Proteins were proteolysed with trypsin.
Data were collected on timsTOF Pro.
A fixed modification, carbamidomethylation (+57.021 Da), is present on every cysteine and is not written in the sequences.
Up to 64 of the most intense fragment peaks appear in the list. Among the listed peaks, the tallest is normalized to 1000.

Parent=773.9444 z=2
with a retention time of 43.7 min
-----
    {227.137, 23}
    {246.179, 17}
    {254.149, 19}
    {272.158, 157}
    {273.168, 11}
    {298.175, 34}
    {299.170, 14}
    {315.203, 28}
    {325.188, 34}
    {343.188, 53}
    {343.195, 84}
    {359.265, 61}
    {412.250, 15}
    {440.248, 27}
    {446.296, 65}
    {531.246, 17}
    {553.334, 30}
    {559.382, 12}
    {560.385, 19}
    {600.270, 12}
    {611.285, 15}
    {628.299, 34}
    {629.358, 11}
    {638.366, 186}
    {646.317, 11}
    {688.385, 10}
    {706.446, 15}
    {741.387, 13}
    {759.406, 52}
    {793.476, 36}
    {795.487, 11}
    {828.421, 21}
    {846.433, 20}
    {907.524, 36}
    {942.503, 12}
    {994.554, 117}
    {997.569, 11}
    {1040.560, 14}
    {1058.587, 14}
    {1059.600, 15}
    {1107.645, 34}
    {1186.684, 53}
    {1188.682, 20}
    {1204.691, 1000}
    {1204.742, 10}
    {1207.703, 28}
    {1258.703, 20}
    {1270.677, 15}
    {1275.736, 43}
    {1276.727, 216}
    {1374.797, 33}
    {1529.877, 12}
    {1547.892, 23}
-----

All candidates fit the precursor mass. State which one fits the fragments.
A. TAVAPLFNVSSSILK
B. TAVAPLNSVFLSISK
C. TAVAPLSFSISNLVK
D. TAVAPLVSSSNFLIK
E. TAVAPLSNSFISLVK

Option E. b and y ions matched in the spectrum: 10 for A, 11 for B, 13 for C, 10 for D and 17 for E.

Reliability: 0.99
What each peak is: 246.179 [y(2)] | 359.265 [y(3)] | 446.296 [y(4)] | 559.382 [y(5)] | 706.446 [y(6)] | 793.476 [y(7)] | 907.524 [y(8)] | 994.554 [y(9)] | 1107.645 [y(10)] | 1204.691 [y(11)] | 1275.736 [y(12)] | 638.366 [y(12)++] | 1374.797 [y(13)] | 272.158 [b(3)] | 343.195 [b(4)] | 440.248 [b(5)] | 553.334 [b(6)] | 1186.684 [y(11)-H2O] | 1258.703 [y(12)-NH3] | 629.358 [y(12)-H2O++] | 254.149 [b(3)-H2O] | 325.188 [b(4)-H2O] | 315.203 [a(4)] | 298.175 [internal PLS] | 646.317 [internal PLSNSF]